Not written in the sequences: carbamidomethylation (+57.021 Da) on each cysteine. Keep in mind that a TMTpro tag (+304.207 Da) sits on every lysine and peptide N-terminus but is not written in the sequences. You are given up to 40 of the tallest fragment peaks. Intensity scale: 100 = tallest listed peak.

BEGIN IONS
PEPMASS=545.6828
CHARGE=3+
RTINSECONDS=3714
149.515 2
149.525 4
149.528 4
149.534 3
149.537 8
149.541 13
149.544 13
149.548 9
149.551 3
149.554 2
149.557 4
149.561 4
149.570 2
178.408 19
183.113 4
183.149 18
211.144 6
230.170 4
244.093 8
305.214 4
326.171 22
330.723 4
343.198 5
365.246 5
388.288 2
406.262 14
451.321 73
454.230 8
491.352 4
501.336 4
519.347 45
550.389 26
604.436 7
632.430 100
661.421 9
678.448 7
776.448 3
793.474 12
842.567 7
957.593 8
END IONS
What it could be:
* TILPIDQVK | near certain
Molecular formula: C63[13C]14H133N13[15N]4O20
Theoretical neutral mass: 1634.0264 Da
Matched intensity: 77%
Cleavages seen: 7 of 8
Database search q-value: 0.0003
From protein: Protein sprouty homolog 4 (SPRY4, Q9C004)
Neutral mass: 1634.027 Da
Stretches of unproven order: P4-I5
Peaks accounted for: {"183.149": "internal-LP-CO", "211.144": "internal-LP", "244.093": "internal-DQ", "305.214": "tag ion", "326.171": "internal-PID", "406.262": "b(1)", "451.321": "y(1)", "454.230": "internal-PIDQ", "491.352": "a(2)", "501.336": "b(2)-H2O", "519.347": "b(2)", "550.389": "y(2)", "604.436": "a(3)", "632.430": "b(3)", "661.421": "y(3)-NH3", "678.448": "y(3)", "776.448": "y(4)-NH3", "793.474": "y(4)", "842.567": "b(5)", "957.593": "b(6)"}

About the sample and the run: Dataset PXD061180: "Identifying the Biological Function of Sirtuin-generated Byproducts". The sample material stems from Homo sapiens. The proteins had been digested by trypsin. Fragmentation: HCD; instrument: Orbitrap Fusion Lumos.